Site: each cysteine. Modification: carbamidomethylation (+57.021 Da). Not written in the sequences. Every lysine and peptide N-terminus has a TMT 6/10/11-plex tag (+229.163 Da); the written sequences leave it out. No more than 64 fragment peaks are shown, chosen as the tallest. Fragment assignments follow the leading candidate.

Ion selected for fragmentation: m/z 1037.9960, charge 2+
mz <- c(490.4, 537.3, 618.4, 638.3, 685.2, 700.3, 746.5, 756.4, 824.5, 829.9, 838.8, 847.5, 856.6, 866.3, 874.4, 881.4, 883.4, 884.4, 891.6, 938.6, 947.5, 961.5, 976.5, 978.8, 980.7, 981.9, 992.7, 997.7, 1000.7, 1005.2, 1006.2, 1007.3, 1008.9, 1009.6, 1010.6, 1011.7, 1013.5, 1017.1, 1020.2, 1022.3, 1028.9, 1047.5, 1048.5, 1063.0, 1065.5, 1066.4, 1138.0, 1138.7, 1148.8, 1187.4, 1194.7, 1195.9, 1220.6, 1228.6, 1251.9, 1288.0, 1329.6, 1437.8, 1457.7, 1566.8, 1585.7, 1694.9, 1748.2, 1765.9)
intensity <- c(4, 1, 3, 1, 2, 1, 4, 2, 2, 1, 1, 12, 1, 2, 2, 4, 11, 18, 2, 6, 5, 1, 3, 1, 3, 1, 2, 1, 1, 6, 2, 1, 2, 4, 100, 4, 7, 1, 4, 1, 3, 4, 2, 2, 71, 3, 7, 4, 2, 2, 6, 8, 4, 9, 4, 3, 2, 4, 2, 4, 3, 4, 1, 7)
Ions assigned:
y5+: 638.3
y8+ +GGE: 881.4
y10+ +PS: 1065.5
y11+ +Y: 1228.6
y12+ +T: 1329.6
y13+ +Q: 1457.7
y14+ +Q: 1585.7
b2+ +FI: 490.4
b3+ +Q: 618.4
b4+ +Q: 746.5
b5+ +T: 847.5
b6+ +Y: 1010.6
b8+ +PS: 1194.7
b9+ +G: 1251.9
b11+ +GE: 1437.8
b12+ +E: 1566.8
b13+ +Q: 1694.9
b14+ +A: 1765.9
y10-H2O+: 1047.5
b6-H2O+: 992.7
parent-H2O++: 1028.9
b6+ 13C: 1011.7
y10+ 13C: 1066.4
Match: FIQQTYPSGGEEQAQY (prob. 99%)
Modified residues: only the fixed ones
Formula: C90[13C]4H136N21[15N]O31
Mass error: -3.5 ppm
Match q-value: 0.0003
Source protein: Programmed cell death 6-interacting protein (Pdcd6ip, Q9QZA2)
Residues: 24-39
Taxon: Rattus norvegicus
Neutral mass: 2073.977 Da
Residues whose order the peaks leave open: F1-I2, P7-S8, G10-E11, Q15-Y16

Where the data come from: The origin of the sample is Rattus norvegicus. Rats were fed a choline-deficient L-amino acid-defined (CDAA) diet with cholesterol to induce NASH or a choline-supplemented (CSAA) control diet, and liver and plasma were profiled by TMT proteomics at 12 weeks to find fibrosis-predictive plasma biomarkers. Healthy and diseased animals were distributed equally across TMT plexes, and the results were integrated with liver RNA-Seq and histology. Experimental condition: strain: Han Wistar (RjHan:WI); time: 12 weeks on diet; diet: CDAA and CSAA animals mixed in one TMT plex. Digestion was done with trypsin. The measurements used Orbitrap Fusion Lumos as the mass spectrometer and CID for fragmentation. The fragment scans are low resolution (about ±0.5 m/z).